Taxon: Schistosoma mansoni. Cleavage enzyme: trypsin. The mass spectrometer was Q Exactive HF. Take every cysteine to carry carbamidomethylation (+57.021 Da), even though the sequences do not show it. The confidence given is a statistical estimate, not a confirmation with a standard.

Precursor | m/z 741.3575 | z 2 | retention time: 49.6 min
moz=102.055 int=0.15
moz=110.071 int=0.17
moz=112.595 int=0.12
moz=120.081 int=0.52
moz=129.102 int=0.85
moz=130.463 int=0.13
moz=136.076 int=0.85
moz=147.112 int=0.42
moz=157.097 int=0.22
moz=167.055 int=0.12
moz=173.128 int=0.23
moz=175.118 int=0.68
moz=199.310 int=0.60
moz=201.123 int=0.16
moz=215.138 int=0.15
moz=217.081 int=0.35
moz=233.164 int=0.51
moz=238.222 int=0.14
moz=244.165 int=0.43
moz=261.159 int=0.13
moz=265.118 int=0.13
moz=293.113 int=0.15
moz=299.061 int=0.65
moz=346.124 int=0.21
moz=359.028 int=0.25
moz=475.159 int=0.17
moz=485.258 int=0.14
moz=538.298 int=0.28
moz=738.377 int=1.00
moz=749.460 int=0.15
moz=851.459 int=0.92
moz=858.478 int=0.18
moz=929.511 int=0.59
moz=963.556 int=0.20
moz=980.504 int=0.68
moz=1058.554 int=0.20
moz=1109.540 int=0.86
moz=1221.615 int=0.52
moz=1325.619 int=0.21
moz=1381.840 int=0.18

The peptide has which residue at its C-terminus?
Residue: arginine (R).

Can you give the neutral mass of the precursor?
1480.700 Da; that is (m/z − 1.00728) times 2.

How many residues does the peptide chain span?
13 residues.

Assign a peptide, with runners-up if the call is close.
GVSEEELAEVTYR
Certainty: firm

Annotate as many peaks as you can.
mz,ion
738.377,y6
851.459,y7
1109.540,y9
136.076,imm. Y
129.102,a2
980.504,y8
175.118,y1
217.081,internal SE
538.298,y4
173.128,internal VT-CO
157.097,b2
346.124,internal SEE
1325.619,y11
201.123,internal VT
102.055,imm. E
265.118,internal TY
Likely interfering peptide: FLYEATNQQLVR, charge 2, m/z 741.39; its peaks: b2 261.159, y7 858.478, y8 929.511, y9 1058.554, y10 1221.615